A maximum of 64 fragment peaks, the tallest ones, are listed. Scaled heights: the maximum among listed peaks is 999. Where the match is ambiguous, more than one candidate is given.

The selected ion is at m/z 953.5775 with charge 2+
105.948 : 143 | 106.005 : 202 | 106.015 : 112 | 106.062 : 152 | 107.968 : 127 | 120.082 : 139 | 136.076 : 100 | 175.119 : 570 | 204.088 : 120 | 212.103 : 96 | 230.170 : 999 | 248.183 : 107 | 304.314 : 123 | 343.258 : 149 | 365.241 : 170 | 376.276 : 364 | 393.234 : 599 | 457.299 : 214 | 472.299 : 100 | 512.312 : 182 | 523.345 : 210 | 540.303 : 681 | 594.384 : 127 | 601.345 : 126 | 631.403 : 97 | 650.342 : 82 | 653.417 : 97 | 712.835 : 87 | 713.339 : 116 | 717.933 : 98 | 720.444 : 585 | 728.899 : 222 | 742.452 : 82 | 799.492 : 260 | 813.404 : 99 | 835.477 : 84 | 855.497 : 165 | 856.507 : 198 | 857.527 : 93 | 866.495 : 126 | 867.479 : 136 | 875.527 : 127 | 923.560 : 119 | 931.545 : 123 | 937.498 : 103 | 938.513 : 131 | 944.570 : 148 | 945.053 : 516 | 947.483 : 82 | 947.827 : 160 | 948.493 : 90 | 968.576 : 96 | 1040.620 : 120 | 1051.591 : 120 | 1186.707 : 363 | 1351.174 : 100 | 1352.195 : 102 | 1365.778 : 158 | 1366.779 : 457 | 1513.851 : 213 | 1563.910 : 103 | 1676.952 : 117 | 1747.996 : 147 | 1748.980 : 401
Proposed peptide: (+229.16)-IEEIK(+229.16)DFLLTAR
Confidence: high
Lower-ranked matches: nothing close
Formula: C82[13C]8H150N18[15N]2O24
Calculated monoisotopic mass: 1905.1341 Da
Precursor error: +3.3 ppm
Observed mass: 1905.140 Da
Marked peaks: immonium F 120.082, y1 175.119, cleaved tag 230.170, b1 343.258, b2 472.299, b3 601.345, y9^2 653.417, y10^2 717.933, y6 720.444, y7 835.477, b11-H2O^2 857.527, prec-H2O^2 944.570, prec-NH3^2 945.053, b6 1186.707, y11 1563.910

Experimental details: Source organism: Rattus norvegicus. The sample: material: adenohypophysis; multiplexed conditions: negative control and GnRH (gonadorelin) treated. Proteins were cut into peptides with trypsin. The mass spectrometer used was Q Exactive HF, with HCD as the fragmentation method.